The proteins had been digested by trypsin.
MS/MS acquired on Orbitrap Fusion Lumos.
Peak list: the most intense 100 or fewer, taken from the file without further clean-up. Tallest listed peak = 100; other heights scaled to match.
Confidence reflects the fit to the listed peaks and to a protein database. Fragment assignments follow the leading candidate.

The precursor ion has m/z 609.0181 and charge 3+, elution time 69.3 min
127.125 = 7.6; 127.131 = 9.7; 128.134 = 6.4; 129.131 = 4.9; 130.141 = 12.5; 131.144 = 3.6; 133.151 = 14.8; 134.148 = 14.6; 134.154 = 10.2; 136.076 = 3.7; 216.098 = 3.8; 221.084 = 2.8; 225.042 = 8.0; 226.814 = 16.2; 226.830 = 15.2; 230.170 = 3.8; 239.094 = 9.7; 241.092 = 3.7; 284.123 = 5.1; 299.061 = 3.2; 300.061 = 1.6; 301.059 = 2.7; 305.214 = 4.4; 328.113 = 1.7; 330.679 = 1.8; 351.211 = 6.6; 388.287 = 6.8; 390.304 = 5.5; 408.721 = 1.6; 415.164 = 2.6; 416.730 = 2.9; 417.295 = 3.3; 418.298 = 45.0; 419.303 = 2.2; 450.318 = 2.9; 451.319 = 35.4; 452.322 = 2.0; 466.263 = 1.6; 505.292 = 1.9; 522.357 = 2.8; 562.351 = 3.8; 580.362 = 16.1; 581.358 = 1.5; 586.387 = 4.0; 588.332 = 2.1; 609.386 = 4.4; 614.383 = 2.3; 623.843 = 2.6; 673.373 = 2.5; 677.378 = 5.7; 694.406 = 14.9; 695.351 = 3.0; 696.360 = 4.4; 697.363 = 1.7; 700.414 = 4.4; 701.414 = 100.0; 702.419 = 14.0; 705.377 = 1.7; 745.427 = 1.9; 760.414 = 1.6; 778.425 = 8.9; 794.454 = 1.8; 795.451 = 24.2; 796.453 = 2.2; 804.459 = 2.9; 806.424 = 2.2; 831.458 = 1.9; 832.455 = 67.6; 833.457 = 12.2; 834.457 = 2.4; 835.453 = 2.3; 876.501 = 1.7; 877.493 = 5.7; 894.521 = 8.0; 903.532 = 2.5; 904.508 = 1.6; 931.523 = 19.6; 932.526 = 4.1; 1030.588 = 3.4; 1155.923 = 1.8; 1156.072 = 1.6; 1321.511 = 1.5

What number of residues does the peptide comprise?
The peptide has 11 residues.

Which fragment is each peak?
y1 at 451.319 | y2 at 580.362 | y3 at 694.406 | y4 at 795.451 | y5 at 894.521 | b1 at 418.298 | b3 at 586.387 | b4 at 701.414 | b5 at 832.455 | b6 at 931.523 | b7 at 1030.588 | y2-H2O at 562.351 | y3-NH3 at 677.378 | y4-NH3 at 778.425 | y5-NH3 at 877.493 | a1 at 390.304 | a5 at 804.459 | a6 at 903.532 | int TN at 216.098 | int PAD at 284.123 | int PADM at 415.164 | intact tag at 305.214 | tag reporter at 127.125 | tag reporter at 127.131 | tag reporter at 128.134 | tag reporter at 129.131 | tag reporter at 130.141 | tag reporter at 131.144 | tag reporter at 133.151 | tag reporter at 134.148 | tag reporter at 134.154 | b1 iso1 at 419.303 | y1 iso1 at 452.322 | b4 iso1 at 702.419 | y4 iso1 at 796.453 | b5 iso1 at 833.457 | b5 iso2 at 834.457 | b5 iso3 at 835.453 | b6 iso1 at 932.526

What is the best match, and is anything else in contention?
(+304.21)-LPADMVVTNEK(+304.21)
Conf.: 99%

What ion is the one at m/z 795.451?
The peak at m/z 795.451 is assigned to y4, which represents the last 4 residues (TNEK), charge 1+.

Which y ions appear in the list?
y1, y2, y3, y4 and y5.